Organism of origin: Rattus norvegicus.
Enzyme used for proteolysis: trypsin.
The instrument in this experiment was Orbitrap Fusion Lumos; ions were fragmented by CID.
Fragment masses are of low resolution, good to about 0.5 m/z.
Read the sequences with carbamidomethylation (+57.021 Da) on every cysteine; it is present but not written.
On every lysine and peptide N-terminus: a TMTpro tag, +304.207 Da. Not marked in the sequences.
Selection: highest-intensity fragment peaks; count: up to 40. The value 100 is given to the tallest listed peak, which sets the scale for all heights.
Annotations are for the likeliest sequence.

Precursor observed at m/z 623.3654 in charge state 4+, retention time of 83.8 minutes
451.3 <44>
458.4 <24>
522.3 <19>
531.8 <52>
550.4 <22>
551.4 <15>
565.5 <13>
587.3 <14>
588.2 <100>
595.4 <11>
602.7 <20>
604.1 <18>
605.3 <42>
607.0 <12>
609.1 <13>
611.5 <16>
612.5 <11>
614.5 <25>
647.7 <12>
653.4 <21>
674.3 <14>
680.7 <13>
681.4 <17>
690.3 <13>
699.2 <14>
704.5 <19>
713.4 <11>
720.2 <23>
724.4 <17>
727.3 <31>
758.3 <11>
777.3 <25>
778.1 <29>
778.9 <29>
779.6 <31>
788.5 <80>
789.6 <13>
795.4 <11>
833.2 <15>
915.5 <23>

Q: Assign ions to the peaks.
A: 788.5 (b9^2), 451.3 (y1), 779.6 (b9-H2O^2), 727.3 (b4), 458.4 (y5^2), 915.5 (y5), 550.4 (y2), 681.4 (y3), 833.2 (y9^2)

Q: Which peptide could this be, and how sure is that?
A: YTSAVSMVKPHMVK
Confidence: confident, 99%